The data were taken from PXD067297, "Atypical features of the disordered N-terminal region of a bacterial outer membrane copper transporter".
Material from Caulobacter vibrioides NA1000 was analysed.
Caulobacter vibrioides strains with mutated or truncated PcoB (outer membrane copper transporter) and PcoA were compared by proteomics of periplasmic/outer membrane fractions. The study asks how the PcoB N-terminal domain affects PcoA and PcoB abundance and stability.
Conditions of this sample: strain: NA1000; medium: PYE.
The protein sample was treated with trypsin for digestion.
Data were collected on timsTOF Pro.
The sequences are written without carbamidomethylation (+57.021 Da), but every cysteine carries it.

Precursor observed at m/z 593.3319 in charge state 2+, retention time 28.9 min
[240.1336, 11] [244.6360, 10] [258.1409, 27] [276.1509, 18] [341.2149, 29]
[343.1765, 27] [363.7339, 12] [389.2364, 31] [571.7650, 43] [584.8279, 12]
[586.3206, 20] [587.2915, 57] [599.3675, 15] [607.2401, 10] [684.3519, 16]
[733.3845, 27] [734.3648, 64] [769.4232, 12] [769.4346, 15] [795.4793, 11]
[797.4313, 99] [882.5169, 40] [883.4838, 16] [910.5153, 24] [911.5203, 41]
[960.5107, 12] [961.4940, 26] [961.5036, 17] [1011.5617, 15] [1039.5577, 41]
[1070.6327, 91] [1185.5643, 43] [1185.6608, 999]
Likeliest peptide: DRPFAPIIEK
Assignment confidence: 99%
Modifications: none | Theoretical neutral mass: 1184.6554 Da | Precursor error: -5.1 ppm | Bond coverage: 6 of 9 | Protein: Multifunctional fatty acid oxidation complex subunit alpha FadJ (CCNA_00074, A0A0H3C4F3) | Residues: 575-584 | Neutral mass: 1184.649 Da | Peptide ends: one end was not made by the enzyme
Identified fragments: p (1185.6608), b7 (797.4313), y9 (1070.6327), b5 (587.2915), b9 (1039.5577), a8 (882.5169), y3 (389.2364), y2-H2O (258.1409), b8 (910.5153), y2 (276.1509), b6 (684.3519), a7 (769.4346), y5 (599.3675), a9 (1011.5617), p-NH3^2 (584.8279)